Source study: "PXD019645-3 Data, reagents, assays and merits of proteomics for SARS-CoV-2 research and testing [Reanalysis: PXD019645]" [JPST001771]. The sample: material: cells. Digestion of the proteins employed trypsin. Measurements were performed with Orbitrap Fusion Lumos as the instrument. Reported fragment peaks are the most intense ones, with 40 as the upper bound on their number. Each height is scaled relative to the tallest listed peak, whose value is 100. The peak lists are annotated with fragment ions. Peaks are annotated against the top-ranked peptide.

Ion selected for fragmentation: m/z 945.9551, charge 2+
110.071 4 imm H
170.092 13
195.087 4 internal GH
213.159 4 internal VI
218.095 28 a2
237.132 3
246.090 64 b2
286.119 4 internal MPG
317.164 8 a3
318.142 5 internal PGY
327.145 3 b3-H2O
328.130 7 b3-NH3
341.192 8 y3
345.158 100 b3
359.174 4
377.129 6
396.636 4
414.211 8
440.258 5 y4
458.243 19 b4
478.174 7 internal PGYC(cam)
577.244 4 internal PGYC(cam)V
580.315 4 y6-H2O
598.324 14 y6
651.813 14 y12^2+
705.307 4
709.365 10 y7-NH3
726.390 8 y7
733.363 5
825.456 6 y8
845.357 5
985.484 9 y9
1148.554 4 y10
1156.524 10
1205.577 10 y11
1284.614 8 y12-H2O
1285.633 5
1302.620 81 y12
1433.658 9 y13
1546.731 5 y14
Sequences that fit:
* NMVIMPGYC(cam)VQGTVGHK, 0.99
Theoretical neutral mass: 1889.8950 Da; Backbone bonds with an ion: 12 of 16; Precursor neutral mass: 1889.896 Da